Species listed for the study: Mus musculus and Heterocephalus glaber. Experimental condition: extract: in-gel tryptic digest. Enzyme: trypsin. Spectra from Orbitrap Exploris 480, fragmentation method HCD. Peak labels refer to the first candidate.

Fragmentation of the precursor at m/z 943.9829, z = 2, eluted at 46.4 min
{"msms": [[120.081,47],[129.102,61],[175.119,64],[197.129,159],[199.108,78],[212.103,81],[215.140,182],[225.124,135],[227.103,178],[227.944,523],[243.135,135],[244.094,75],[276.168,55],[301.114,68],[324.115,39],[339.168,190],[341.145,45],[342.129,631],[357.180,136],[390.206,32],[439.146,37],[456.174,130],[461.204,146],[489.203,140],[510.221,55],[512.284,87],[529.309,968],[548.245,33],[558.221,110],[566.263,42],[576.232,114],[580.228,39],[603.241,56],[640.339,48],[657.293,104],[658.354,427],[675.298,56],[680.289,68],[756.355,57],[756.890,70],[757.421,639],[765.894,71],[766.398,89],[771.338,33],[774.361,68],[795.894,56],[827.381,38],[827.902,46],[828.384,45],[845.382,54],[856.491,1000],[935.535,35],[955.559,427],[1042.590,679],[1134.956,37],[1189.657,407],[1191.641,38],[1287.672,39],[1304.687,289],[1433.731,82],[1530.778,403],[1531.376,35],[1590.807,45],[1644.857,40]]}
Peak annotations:
175.119: y1+
276.168: y2+
529.309: y5+
658.354: y6+
757.421: y7+
856.491: y8+
955.559: y9+
1042.590: y10+
1189.657: y11+
1304.687: y12+
1433.731: y13+
1530.778: y14+
765.894: y14++
243.135: b2+
357.180: b3+
512.284: y5-NH3+
640.339: y6-H2O+
1287.672: y12-NH3+
756.890: y14-H2O++
225.124: b2-H2O+
339.168: b3-H2O+
680.289: b6-H2O+
215.140: a2+
199.108: int PE-CO
212.103: int NP
227.103: int PE
341.145: int NPE
342.129: int PED
456.174: int NPED
489.203: int PEDF
576.232: int PEDFS
675.298: int PEDFSV
120.081: imm(F)
766.398: y14++ M+1
Putative peptide: ELNPEDFSVVVEPGVTR
Posterior probability: 0.99
Modifications: none; Molecular formula: C83H131N21O29; Share of listed intensity explained: 79%; Bonds covered: 13 of 16; Neutral mass: 1885.951 Da; Order taken from the database: E1-L2, P13-V15